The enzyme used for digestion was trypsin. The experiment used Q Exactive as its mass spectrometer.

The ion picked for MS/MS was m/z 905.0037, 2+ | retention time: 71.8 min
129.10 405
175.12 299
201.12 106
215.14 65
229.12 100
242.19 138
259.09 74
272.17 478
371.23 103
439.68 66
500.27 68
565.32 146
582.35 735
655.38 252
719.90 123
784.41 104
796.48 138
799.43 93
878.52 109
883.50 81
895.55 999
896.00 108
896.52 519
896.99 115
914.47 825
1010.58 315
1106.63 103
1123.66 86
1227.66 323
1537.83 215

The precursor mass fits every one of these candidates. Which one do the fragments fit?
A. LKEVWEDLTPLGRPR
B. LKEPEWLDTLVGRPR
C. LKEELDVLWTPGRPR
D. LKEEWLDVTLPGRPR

Candidate D: LKEEWLDVTLPGRPR. Matched ions (b and y): 8 for A, 7 for B, 11 for C and 17 for D.

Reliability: 99%
Fragment annotation: y1 = 175.12, y2 = 272.17, y5 = 582.35, y7 = 796.48, y8 = 895.55, y9 = 1010.58, y10 = 1123.66, y11++ = 655.38, y12++ = 719.90, y13++ = 784.41, b2 = 242.19, b3 = 371.23, b4 = 500.27, b6 = 799.43, b7 = 914.47, b10 = 1227.66, b13 = 1537.83, y5-NH3 = 565.32, y8-NH3 = 878.52, y10-NH3 = 1106.63, p-H2O++ = 896.00, internal VT = 201.12, internal TL = 215.14, internal LD = 229.12, internal EE = 259.09